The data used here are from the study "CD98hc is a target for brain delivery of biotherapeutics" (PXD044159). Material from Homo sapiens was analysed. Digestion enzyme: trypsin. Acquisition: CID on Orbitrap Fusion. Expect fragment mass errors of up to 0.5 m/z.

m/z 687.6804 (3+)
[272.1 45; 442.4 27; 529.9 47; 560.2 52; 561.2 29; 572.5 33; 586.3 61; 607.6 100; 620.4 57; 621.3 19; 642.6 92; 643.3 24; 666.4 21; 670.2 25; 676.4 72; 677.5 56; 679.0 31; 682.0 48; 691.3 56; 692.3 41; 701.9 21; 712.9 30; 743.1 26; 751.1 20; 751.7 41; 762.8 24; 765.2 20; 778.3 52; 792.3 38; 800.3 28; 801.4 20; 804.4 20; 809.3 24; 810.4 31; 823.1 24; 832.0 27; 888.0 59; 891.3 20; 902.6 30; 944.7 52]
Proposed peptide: (+229.16)-LYFFTQGGNLMC(+57.02)QPR
Confidence in the match: 0.90
Other possibilities: n/a
Modifications: a TMT 6/10/11-plex tag on the N-terminus and carbamidomethylation on C12
Chemical formula: C90[13C]4H142N23[15N]O24S2
Matched intensity: 28%
Bond coverage: 7 of 14
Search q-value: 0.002
Protein: DCC-interacting protein 13-beta (APPL2, Q8NEU8)
Taxon: Homo sapiens
Order not fixed by the main ion series: L1-Y2, T5-G8, C12-Q13, P14-R15
Identified fragments: {"y2": 272.1, "y4": 560.2, "b8++": 572.5, "b9-H2O++": 620.4, "p-H2O+++": 682.0, "y5": 691.3, "b11++": 751.7, "y13++": 778.3, "b4": 800.3, "y6": 804.4}